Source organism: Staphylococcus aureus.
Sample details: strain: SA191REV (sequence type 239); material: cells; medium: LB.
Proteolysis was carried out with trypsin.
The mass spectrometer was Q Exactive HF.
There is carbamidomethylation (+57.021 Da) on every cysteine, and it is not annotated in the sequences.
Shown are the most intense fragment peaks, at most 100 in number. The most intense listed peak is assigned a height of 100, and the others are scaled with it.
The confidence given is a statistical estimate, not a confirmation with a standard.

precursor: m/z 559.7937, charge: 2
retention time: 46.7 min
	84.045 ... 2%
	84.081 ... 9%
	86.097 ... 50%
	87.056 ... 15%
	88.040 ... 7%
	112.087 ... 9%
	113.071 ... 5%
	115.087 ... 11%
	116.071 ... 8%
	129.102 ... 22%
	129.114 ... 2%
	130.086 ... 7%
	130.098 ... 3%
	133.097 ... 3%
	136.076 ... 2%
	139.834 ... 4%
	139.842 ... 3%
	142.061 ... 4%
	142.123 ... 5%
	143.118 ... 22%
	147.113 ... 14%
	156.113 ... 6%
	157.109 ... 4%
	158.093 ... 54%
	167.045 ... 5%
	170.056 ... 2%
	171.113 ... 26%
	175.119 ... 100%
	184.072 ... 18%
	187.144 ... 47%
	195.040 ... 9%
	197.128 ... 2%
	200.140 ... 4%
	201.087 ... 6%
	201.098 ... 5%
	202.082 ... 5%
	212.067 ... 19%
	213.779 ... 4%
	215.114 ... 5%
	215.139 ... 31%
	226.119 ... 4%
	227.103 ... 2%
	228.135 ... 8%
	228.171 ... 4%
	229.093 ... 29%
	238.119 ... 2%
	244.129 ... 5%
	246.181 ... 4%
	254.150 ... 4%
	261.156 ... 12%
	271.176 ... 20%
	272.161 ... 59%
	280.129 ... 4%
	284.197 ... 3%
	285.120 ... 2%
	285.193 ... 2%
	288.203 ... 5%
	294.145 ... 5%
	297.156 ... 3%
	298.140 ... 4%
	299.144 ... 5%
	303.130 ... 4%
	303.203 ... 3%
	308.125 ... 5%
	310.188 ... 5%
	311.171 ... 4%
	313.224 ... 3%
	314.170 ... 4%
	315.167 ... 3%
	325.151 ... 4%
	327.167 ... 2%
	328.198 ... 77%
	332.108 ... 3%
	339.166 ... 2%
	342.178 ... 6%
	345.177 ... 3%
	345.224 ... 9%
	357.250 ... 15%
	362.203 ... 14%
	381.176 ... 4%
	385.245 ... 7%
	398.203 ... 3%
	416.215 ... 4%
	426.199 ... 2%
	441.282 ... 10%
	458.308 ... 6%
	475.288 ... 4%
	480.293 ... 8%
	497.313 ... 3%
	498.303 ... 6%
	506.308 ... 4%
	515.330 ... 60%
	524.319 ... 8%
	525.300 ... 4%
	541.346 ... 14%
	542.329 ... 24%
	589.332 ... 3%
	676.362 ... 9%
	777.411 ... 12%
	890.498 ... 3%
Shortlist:
  NNLTSNLTNK - confident, 99%
Elemental formula: C45H79N15O18 | Intensity explained: 22% | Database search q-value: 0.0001 | Order taken from the database: none
Fragment matches: imm(K-NH3) 84.081, imm(L/I) 86.097, a1 87.056, y1-H2O 129.102, y1-NH3 130.086, y1 147.113, a2 201.098, b2-NH3 212.067, b2 229.093, y2-NH3 244.129, y2 261.156, b3-NH3 325.151, b3 342.178, y3-NH3 345.177, y3 362.203, b4-NH3 426.199, y4 475.288, y5 589.332, y6 676.362, y7 777.411, y8 890.498